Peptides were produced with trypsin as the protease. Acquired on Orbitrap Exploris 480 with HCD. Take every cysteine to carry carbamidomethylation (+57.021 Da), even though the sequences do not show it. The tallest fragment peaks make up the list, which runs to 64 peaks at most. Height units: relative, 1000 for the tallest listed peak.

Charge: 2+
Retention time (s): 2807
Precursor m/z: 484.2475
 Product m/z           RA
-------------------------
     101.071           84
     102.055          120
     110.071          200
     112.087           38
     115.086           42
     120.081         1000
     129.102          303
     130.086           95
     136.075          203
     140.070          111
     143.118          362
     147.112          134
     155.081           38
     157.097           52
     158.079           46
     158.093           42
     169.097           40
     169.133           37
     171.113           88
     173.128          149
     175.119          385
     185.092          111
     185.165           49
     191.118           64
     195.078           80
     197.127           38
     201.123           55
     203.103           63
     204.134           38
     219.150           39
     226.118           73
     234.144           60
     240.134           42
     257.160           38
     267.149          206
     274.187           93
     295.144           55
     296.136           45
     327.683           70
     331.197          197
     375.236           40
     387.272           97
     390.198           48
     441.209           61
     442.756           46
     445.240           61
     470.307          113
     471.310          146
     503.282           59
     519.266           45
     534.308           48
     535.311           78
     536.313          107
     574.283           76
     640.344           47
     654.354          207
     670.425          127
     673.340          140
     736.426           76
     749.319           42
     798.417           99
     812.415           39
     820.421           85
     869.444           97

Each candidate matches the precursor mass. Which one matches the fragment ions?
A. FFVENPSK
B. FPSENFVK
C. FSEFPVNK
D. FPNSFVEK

A (FFVENPSK). b and y ion matches: 7 for A, 2 for B, 2 for C and 2 for D.

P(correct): 0.99
Annotated peaks:
y1: 147.112
y2: 234.144
y3: 331.197
y4: 445.240
y5: 574.283
y7: 820.421
b2: 295.144
y1-H2O: 129.102
y1-NH3: 130.086
a2: 267.149
imm(E): 102.055
imm(F): 120.081